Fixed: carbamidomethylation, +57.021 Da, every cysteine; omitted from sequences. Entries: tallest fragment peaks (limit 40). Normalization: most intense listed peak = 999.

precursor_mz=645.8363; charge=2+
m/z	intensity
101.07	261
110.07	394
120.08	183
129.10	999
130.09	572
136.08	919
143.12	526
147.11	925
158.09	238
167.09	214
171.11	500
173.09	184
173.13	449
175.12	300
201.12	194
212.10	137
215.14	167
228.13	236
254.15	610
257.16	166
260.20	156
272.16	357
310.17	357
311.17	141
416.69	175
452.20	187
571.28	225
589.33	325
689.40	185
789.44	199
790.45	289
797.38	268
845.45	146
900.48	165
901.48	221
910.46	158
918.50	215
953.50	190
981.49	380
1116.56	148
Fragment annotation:
147.11: y(1) +K
310.17: y(2) +Y
571.28: b(5)
797.38: b(7) +PE
910.46: b(8) +L
981.49: b(9) +A
129.10: y(1)-18
130.09: y(1)-17
215.14: a(2)
272.16: a(3)
953.50: a(9)
136.08: immonium Y
Likeliest peptide: EIGRDPELAYK
Probability correct: 99%
PTMs: none
Chemical formula: C57H91N15O19
Theoretical neutral mass: 1289.6616 Da
Precursor error: -2.7 ppm
Backbone bonds with an ion: 5 of 10

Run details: Proteolysis: trypsin. Which instrument and fragmentation? Q Exactive HF and HCD.